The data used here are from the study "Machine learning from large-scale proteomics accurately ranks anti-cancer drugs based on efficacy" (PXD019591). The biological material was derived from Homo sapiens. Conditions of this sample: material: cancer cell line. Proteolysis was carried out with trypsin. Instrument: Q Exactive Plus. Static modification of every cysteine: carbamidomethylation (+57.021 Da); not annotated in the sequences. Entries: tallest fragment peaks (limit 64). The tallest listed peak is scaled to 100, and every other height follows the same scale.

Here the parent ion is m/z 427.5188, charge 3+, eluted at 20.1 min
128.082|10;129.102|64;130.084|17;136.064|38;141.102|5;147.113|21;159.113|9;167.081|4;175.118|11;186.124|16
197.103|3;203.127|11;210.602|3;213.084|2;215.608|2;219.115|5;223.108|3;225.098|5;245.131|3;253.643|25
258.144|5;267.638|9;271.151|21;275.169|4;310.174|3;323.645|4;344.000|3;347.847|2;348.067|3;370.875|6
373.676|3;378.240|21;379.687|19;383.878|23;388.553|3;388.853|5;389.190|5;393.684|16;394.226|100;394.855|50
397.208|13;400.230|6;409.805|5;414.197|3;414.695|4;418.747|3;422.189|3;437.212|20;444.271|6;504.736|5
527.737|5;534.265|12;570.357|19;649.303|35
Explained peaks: 147.113 is y1, 310.174 is y2, 397.208 is y3, 534.265 is y4, 267.638 is y4²⁺, 373.676 is y6²⁺, 271.151 is b2, 129.102 is y1-H2O, 130.084 is y1-NH3, 219.115 is b4-H3PO4²⁺, 393.684 is b7-H3PO4²⁺, 394.855 is precursor-H3PO4³⁺
Proposed peptide: RNPS(+79.97)PDHSYK
Assignment confidence: firm, 99%
Modifications: phosphorylation on S4 | Monoisotopic mass: 1279.5347 Da | From protein: U2 small nuclear ribonucleoprotein auxiliary factor 35 kDa subunit-related protein 2 (ZRSR2, Q15696) | Neutral mass: 1279.535 Da